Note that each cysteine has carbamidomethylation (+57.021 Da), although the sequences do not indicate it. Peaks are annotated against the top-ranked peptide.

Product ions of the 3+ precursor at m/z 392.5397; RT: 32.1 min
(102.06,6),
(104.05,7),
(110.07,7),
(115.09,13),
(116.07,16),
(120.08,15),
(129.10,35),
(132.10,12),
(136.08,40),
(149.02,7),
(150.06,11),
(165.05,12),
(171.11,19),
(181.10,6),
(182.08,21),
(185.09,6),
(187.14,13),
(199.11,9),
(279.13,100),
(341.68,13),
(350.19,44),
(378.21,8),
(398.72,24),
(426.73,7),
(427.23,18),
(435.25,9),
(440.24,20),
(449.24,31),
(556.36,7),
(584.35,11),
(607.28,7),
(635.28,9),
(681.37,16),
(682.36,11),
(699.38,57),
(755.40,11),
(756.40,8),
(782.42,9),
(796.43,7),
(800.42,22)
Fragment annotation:
y1+: 182.08
y2+: 279.13
b5+: 584.35
b6+: 699.38
b6++: 350.19
b7+: 796.43
b7++: 398.72
b8++: 449.24
b6-H2O+: 681.37
b6-NH3+: 682.36
b6-NH3++: 341.68
b8-H2O++: 440.24
int(GI): 171.11
int(PT-H2O): 181.10
int(PT): 199.11
E immonium: 102.06
Y immonium: 136.08
Best candidate: KREGIDPTPY, high
Modified residues: none
Mass error: -0.8 ppm
Matched intensity: 62%
Organism: Homo sapiens
Neutral mass: 1174.597 Da

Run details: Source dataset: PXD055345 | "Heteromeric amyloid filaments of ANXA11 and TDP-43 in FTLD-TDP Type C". The sample was taken from Homo sapiens. The sample: material: prefrontal cortex, sarkosyl-insoluble filament extract; clinical group: FTLD-TDP type C; extract: sarkosyl-insoluble, chymotrypsin digest; fraction: 1. Cleavage enzyme: chymotrypsin. The mass spectrometer used was Q Exactive Plus, with HCD as the fragmentation method.